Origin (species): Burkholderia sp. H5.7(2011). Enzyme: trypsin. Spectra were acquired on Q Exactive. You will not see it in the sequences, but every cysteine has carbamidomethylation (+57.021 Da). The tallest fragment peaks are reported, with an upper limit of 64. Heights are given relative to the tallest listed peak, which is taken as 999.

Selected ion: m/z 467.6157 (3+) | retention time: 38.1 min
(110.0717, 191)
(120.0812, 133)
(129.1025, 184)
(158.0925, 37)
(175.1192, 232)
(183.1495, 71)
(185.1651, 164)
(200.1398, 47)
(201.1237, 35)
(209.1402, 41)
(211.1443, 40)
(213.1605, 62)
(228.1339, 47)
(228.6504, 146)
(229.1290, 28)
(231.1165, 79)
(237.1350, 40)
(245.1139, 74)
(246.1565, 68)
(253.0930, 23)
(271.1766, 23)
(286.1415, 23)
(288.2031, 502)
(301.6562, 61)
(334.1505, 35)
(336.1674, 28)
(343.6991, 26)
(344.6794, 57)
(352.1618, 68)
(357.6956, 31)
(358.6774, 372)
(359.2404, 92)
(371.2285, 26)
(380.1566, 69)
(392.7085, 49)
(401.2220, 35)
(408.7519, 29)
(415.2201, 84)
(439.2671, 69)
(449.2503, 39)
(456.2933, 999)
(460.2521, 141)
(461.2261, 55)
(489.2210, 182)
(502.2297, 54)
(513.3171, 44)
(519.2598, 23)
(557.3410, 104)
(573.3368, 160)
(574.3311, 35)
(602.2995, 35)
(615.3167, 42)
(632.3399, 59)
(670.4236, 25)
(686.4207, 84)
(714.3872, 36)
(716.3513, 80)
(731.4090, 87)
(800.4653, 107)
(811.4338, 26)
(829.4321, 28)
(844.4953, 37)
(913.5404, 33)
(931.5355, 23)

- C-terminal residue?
  R (arginine).

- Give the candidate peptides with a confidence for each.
  VLKEFNLTPLAR
Conf.: 99%
Lower-ranked matches: none

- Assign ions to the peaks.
  y1 +R 175.12
y2 +A 246.16
y3 +L 359.24
y4 +P 456.29
y4^2+ 228.65
y5 +T 557.34
y6 +L 670.42
y8 +FN 931.54
b2 +VL 213.16
b6 731.41
b7 +L 844.50
y1-NH3 158.09
y2-NH3 229.13
y4-NH3 439.27
b6-NH3 714.39
b6-NH3^2+ 357.70
a2 185.17
PL-CO internal 183.15
NL-CO internal 200.14
PL internal 211.14
NL internal 228.13
LKE internal 371.23
KEFN internal 519.26
imm F 120.08

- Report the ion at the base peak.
  The annotation at m/z 456.2933 is y4, which stands for the last 4 residues (PLAR), charge 1+.

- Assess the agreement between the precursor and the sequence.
  The m/z should be 467.6135 in theory, so the error is +4.7 ppm.